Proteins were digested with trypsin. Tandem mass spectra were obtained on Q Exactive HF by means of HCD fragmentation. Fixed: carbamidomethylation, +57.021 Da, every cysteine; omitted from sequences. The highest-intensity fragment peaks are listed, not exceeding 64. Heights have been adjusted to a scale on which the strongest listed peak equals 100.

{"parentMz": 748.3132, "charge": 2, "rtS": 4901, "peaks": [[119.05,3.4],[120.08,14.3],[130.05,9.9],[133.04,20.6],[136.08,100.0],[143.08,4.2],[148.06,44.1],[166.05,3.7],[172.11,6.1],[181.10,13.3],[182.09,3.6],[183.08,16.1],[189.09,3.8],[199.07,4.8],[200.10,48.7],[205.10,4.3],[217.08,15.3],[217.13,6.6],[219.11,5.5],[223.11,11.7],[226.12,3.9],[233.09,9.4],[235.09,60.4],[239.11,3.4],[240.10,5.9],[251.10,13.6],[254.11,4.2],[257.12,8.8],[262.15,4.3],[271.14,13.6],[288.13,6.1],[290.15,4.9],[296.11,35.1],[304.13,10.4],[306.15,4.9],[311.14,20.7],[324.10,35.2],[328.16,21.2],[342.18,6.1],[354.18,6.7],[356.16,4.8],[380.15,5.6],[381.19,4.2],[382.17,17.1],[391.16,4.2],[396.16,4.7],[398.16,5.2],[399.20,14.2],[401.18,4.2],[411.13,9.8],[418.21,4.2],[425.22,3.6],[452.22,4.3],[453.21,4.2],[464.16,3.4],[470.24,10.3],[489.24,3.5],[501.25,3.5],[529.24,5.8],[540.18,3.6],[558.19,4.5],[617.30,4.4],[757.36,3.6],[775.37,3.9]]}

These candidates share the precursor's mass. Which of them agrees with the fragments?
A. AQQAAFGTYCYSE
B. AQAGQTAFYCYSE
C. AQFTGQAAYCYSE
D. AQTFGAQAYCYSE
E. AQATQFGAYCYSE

Option A, AQQAAFGTYCYSE.

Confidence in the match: 99%
Ion assignments:
120.08	immonium F
130.05	y1-18
133.04	immonium C(cam)
136.08	immonium Y
143.08	int AA
148.06	y1
172.11	a2
182.09	b2-18
183.08	b2-17
200.10	b2
205.10	int FG
217.08	y2-18
219.11	int AF
223.11	int YS-28
233.09	int YS-18
235.09	y2
251.10	int YS
257.12	int QQ
271.14	int QAA
288.13	int FGT-18
290.15	int AAF
296.11	int YC-28
306.15	int FGT
311.14	b3-17
324.10	int YC
328.16	b3
380.15	y3-18
381.19	b4-18
382.17	b4-17
398.16	y3
399.20	b4
411.13	int CYS
418.21	int QAAF
452.22	b5-18
453.21	b5-17
470.24	b5
540.18	y4-18
558.19	y4
617.30	b6
757.36	b8-18
775.37	b8